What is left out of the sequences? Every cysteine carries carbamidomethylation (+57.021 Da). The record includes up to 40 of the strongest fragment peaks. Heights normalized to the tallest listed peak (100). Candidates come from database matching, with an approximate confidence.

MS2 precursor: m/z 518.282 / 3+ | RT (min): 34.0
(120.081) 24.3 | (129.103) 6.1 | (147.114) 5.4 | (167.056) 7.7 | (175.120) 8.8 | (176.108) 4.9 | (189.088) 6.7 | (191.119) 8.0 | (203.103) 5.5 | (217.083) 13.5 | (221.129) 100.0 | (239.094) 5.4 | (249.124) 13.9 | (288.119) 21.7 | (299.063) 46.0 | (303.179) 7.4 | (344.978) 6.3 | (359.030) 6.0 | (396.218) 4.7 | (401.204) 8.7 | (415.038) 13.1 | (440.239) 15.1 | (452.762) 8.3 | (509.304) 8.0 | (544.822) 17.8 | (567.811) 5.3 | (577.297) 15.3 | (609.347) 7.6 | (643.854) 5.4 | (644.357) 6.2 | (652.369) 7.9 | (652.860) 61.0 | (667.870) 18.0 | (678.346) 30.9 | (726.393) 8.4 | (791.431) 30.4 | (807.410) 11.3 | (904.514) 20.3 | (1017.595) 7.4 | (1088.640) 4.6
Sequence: TFSQ[Deamidated]ALLLTHHQR
Certainty: 99%
Close rivals: none close
Mods: deamidation on Q4 | Molecular formula: C69H109N21O20 | Theoretical neutral mass: 1551.8158 Da | Matched intensity: 74% | Bonds covered: 12 of 12 | From protein: Zinc finger and SCAN domain-containing protein 26 (ZSCAN26, Q16670) | Taxon: Homo sapiens
Ion assignments: 120.081 -> immonium F, 175.120 -> y1, 189.088 -> int(SQ[Deamidated]-CO), 217.083 -> int(SQ[Deamidated]), 221.129 -> a2, 249.124 -> b2, 288.119 -> int(SQ[Deamidated]A), 303.179 -> y2, 396.218 -> y6++, 401.204 -> int(SQ[Deamidated]AL), 440.239 -> y3, 452.762 -> y7++, 509.304 -> y8++, 544.822 -> y9++, 577.297 -> y4, 609.347 -> y10++, 643.854 -> y11-H2O++, 644.357 -> y11-H2O++ 13C, 652.860 -> y11++, 678.346 -> y5, 726.393 -> y12++, 791.431 -> y6, 904.514 -> y7, 1017.595 -> y8, 1088.640 -> y9

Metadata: Organism: Homo sapiens. The proteins had been digested by trypsin. The peptide ions were fragmented by HCD.